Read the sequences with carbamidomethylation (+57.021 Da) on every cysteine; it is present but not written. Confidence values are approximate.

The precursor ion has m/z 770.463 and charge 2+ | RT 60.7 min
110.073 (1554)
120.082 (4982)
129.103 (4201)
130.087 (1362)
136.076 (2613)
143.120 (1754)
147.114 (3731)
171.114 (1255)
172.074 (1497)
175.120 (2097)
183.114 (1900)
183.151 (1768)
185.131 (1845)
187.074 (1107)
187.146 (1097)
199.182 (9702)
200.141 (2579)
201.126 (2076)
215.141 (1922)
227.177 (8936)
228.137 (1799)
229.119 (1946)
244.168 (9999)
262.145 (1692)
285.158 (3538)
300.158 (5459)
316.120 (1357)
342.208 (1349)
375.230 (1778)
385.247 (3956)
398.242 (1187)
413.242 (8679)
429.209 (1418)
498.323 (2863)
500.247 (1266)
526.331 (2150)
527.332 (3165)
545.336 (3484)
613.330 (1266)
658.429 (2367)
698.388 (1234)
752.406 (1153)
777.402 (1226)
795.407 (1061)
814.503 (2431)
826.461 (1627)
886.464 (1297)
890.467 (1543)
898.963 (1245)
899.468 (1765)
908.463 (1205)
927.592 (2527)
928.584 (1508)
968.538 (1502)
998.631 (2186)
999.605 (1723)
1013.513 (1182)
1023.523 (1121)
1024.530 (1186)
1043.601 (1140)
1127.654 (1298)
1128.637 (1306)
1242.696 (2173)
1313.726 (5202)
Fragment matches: 199.182 a2, 227.177 b2, 413.242 b4, 300.158 internal LAD, 1313.726 y12, 129.103 y1-H2O, 385.247 a4, 147.114 y1, 545.336 y5, 527.332 y5-H2O, 927.592 y8, 814.503 y7, 658.429 y6, 998.631 y9, 1242.696 y11, 375.230 y3, 262.145 y2, 130.087 y1-NH3, 1127.654 y10, 613.330 b6
Rank 1: ILADEALK[+27.9949]LGILDK
Confidence in the match: 90%
Formula: C70H122N16O22
Calculated mass: 1538.8920 Da
Explained intensity: 48%
Backbone bonds with an ion: 11 of 13
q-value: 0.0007
Protein's organism: Homo sapiens
Order not shown by the fragments: G10-I11

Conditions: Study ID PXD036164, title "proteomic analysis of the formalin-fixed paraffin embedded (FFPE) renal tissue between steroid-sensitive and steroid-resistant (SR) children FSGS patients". Species of origin: Homo sapiens. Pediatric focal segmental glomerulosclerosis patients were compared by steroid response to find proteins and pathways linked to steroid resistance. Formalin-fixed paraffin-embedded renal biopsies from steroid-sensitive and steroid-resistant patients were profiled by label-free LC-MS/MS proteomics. The proteins underwent trypsin digestion. Recorded with HCD fragmentation (instrument: Q Exactive HF).